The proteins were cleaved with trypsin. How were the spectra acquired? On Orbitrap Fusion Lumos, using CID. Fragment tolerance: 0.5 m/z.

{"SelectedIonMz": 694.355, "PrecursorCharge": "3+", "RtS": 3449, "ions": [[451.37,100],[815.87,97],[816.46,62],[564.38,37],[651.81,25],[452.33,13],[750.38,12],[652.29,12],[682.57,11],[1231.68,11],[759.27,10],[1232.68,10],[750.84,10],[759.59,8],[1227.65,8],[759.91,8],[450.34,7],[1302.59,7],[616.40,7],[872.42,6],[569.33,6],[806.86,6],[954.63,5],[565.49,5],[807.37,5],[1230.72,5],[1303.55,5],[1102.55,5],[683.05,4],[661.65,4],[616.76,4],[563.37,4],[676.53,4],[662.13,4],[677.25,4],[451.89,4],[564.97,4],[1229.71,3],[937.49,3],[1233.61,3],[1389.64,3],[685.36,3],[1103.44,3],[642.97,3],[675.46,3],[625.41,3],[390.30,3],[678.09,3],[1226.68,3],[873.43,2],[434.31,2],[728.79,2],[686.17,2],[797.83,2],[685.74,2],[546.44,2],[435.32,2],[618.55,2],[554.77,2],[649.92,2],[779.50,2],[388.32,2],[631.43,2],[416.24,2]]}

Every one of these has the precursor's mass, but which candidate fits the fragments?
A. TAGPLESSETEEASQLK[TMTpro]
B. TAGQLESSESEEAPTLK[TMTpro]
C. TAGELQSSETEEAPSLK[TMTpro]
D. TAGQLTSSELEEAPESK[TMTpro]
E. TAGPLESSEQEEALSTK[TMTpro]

Selected: A, TAGPLESSETEEASQLK[TMTpro]. The b and y ion matches total 12 for A, 4 for B, 4 for C, 2 for D and 4 for E.

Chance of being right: 99%
Ions assigned: 390.30 (y4++); 434.31 (y1-NH3); 451.37 (y1); 546.44 (y2-H2O); 564.38 (y2); 569.33 (b6); 616.40 (b12++); 651.81 (b13++); 675.46 (y3-NH3); 750.38 (b15-H2O++); 759.27 (b15++); 779.50 (y4); 806.86 (b16-H2O++); 815.87 (b16++); 872.42 (b9); 873.43 (b9 13C); 1102.55 (b11); 1103.44 (b11 13C); 1231.68 (b12); 1232.68 (b12 13C); 1302.59 (b13); 1303.55 (b13 13C); 1389.64 (b14)